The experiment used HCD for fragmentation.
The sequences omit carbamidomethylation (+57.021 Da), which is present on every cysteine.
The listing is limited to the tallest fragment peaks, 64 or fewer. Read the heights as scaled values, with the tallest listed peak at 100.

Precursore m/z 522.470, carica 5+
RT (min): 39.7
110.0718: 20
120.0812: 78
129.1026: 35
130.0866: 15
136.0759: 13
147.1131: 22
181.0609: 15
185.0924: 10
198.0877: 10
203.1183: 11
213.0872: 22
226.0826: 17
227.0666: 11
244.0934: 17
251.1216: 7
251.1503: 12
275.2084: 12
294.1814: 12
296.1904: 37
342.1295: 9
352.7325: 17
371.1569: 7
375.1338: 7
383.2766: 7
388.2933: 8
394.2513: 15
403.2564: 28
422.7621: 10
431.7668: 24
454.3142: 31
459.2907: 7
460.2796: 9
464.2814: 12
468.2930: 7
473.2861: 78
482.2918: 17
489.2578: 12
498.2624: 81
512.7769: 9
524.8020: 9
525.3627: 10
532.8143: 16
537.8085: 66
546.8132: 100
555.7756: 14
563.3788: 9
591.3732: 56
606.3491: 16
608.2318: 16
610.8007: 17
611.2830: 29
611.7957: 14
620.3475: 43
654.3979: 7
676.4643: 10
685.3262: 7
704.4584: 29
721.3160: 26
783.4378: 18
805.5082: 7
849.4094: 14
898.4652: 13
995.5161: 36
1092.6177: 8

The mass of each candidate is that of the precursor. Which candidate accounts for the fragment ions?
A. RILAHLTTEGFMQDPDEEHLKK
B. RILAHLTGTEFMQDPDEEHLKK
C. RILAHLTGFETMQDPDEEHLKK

Candidate B.

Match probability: 0.99
Annotated peaks: 110.07 is imm. H, 120.08 is imm. F, 129.10 is y1-H2O, 130.09 is y1-NH3, 147.11 is y1, 185.09 is internal-DP-CO, 213.09 is internal-DP, 244.09 is internal-QD, 251.15 is internal-HL, 275.21 is y2, 296.19 is b5^2+, 342.13 is internal-PDE, 352.73 is b6^2+, 375.13 is internal-MQD, 383.28 is b3, 388.29 is y3, 394.25 is b7-H2O^2+, 403.26 is b7^2+, 422.76 is b8-H2O^2+, 431.77 is b8^2+, 454.31 is b4, 473.29 is b9-H2O^2+, 482.29 is b9^2+, 489.26 is y8-H2O^2+, 498.26 is y8^2+, 537.81 is b10-H2O^2+, 546.81 is b10^2+, 555.78 is y9^2+, 563.38 is a5, 591.37 is b5, 608.23 is internal-PDEEH, 610.80 is y10-H2O^2+, 620.35 is b11^2+, 654.40 is y5, 676.46 is a6, 685.33 is y11^2+, 704.46 is b6, 721.32 is internal-PDEEHL, 783.44 is y6, 805.51 is b7, 898.47 is y7, 995.52 is y8, 1092.62 is b10